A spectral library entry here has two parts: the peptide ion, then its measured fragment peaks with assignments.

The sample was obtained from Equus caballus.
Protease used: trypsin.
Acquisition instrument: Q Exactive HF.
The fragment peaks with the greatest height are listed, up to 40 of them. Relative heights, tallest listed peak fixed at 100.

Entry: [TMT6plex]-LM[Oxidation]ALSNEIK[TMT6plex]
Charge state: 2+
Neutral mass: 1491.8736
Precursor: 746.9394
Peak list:
173.149:2,
176.160:2,
229.166:3,
230.170:42 (cleaved tag),
273.212:3,
302.987:4,
315.259:15 (a1),
343.254:13 (b1),
376.275:22 (y1),
426.290:5 (b2-CH4SO),
471.311:3,
489.359:10 (y2),
490.289:3 (b2),
497.328:7 (b3-CH4SO),
561.327:2 (b3),
610.411:6 (b4-CH4SO),
618.405:3 (y3),
655.433:2,
679.905:7,
706.432:4,
714.443:7,
714.944:100 (p-CH4SO^2),
732.444:6 (y4),
737.935:3 (p-H2O^2),
739.432:4,
811.487:3 (b6-CH4SO),
819.475:10 (y5),
932.561:5 (y6),
940.529:8 (b7-CH4SO),
1003.597:6 (y7),
1053.612:3 (b8-CH4SO),
1086.635:10 (y8-CH4SO),
1199.718:4,
1270.757:6,
1271.755:14,
1273.767:8,
1274.765:8,
1334.761:2,
1335.755:4,
1338.763:2
Conf.: firm

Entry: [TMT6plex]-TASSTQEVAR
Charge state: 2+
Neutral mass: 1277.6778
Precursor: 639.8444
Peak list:
112.087:9 (imm. R-NH3),
116.071:9,
158.092:17 (y1-NH3),
175.119:91 (y1),
176.159:11,
188.159:11,
213.548:12,
213.557:12,
229.129:27 (y2-NH3),
230.113:9 (TQ internal),
230.170:80 (cleaved tag),
246.156:9 (y2),
258.108:11 (QE internal),
303.222:19 (a1),
321.176:18,
330.181:11,
331.217:36 (b1),
345.224:35 (y3),
402.255:22 (b2),
489.286:16 (b3),
558.308:10 (b4-H2O),
576.318:21 (b4),
617.832:27,
624.840:9,
630.841:22 (p-H2O^2),
659.356:11 (b5-H2O),
677.365:26 (b5),
790.406:12 (y7),
805.424:33 (b6),
877.436:22 (y8),
906.470:15 (a7),
934.467:61 (b7),
948.473:33 (y9),
1033.538:15 (b8),
1049.521:32,
1103.540:13,
1104.552:16,
1106.547:9,
1120.559:68,
1121.558:100
Conf.: firm

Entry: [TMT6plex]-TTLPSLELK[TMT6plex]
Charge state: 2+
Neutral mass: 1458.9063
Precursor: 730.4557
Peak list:
110.072:13,
120.081:6,
136.075:6,
173.149:7,
175.119:6,
175.156:5,
176.159:9,
186.153:5,
188.159:8,
230.170:100 (cleaved tag),
248.180:18,
303.222:11 (a1),
329.238:5,
331.217:26 (b1),
376.275:44 (y1),
388.239:10,
404.270:9 (a2),
414.254:7 (b2-H2O),
427.218:8 (PSLE internal),
432.265:52 (b2),
442.322:5,
473.328:7,
489.359:30 (y2),
501.323:11,
517.354:24 (a3),
527.338:7 (b3-H2O),
545.349:43 (b3),
618.401:14 (y3),
629.418:7,
721.454:6 (p-H2O^2),
818.517:7 (y5),
842.518:6 (b6),
915.570:74 (y6),
971.561:15 (b7),
1028.654:8 (y7),
1084.644:5 (b8),
1129.701:9 (y8),
1230.748:7,
1301.788:12,
1302.787:19
Conf.: firm